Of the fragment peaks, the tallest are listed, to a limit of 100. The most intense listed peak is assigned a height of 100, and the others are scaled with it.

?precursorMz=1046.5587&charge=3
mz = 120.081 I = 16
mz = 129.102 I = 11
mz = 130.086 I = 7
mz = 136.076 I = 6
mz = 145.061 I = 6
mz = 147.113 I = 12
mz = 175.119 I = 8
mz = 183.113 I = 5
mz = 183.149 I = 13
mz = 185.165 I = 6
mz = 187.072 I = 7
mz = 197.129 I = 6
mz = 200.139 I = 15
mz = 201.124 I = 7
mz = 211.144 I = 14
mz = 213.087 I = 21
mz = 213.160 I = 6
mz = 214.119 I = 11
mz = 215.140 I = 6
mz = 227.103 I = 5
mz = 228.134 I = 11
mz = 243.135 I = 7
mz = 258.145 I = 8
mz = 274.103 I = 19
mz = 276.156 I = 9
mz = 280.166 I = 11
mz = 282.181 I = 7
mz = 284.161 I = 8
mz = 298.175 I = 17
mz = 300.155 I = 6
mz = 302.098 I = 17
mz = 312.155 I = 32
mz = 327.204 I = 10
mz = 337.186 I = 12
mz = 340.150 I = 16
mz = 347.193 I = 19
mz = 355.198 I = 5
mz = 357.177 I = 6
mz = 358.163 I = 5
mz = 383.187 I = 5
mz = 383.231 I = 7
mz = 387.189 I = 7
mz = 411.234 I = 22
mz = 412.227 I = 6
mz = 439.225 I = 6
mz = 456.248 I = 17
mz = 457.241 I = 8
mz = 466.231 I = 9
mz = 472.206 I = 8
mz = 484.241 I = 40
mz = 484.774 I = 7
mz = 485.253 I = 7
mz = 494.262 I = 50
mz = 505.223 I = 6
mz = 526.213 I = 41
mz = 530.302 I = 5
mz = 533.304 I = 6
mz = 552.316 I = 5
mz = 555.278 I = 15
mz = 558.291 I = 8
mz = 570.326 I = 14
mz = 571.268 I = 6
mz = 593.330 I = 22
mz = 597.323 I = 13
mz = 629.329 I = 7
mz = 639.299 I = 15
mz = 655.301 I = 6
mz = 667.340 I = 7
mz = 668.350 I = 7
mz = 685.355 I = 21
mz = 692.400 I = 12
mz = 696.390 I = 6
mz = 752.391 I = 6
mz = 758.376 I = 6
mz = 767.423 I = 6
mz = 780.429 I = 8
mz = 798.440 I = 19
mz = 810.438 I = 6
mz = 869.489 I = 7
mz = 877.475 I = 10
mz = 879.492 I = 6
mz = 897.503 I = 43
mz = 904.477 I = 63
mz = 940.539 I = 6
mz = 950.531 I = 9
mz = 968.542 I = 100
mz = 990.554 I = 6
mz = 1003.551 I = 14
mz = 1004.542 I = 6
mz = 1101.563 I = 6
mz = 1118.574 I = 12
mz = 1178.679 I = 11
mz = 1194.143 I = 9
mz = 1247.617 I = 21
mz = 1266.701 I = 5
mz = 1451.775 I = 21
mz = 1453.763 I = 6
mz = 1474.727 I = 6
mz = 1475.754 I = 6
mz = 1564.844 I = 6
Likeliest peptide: [Gln->pyro-Glu]-QIDADLIAIASHRPNVSSYLLGSTASSIVR, 90%
PTMs: cyclisation to pyroglutamate on the N-terminus; Chemical formula: C137H225N39O45; Share of listed intensity explained: 14%; Bonds covered: 9 of 29; Observed mass: 3136.654 Da; Residues whose order the peaks leave open: Q1-D3, A4-D5, A8-S18, G22-V29
Peak identities:
526.213,b(5)
312.155,a(3)
685.355,b(13)-H2O++
340.150,b(3)
639.299,b(6)
877.475,y(9)
175.119,y(1)
197.129,a(2)
136.076,imm. Y
752.391,b(7)
990.554,y(10)
552.316,y(11)++
1266.701,y(12)

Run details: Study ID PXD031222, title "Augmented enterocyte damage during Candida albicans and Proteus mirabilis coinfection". Organisms in this study: Candida albicans and Proteus mirabilis HI4320. Sample conditions: strain: HI4320; medium: KBM cell culture medium; treatment: none (unconditioned medium); time: 5 h. Digestion protease: trypsin. MS instrument: Q Exactive HF.